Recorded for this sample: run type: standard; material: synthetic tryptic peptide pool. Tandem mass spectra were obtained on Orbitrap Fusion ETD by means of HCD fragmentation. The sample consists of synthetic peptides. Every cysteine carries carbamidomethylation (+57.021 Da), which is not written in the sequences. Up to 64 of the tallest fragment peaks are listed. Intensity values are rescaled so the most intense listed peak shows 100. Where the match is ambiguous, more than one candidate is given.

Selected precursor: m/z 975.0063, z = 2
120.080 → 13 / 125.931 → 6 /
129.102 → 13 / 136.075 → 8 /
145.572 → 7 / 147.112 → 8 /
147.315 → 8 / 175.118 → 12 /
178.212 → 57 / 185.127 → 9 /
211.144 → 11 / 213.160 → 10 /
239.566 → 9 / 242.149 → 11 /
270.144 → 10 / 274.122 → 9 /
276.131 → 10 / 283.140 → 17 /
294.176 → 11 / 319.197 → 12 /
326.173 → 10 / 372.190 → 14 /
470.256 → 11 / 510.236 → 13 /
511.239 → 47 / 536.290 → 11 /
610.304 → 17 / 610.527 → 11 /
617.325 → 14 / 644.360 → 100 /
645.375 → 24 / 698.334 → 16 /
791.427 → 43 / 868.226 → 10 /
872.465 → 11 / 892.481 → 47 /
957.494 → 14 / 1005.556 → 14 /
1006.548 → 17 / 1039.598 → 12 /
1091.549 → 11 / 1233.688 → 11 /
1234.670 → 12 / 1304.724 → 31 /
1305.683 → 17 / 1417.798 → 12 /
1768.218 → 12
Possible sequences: {"AGTAACIADLITFPLDTAK": "99%"}
Calculated mass: 1947.9976 Da; Precursor mass error: +0.2 ppm; Matched intensity: 55%; Backbone bonds with an ion: 10 of 18; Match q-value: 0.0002; Termini: one end was not made by the enzyme; Residues the ladder does not order: A1-A5, D9-L10, P14-D16, T17-A18
Fragment matches:
- y1 +K, 147.112
- y3 +TA, 319.197
- y6 +PLD, 644.360
- y7 +F, 791.427
- y8 +T, 892.481
- y9 +I, 1005.556
- y11 +DL, 1233.688
- y11^2, 617.325
- y12 +A, 1304.724
- y13 +I, 1417.798
- b5, 372.190
- b13, 1305.683
- y1-H2O, 129.102
- b4-H2O, 283.140
- b8-H2O, 698.334
- int(IA), 185.127
- int(PL), 211.144
- int(CI), 274.122
- int(PLD), 326.173
- imm(F), 120.080
- y9+i, 1006.548
- y11+i, 1234.670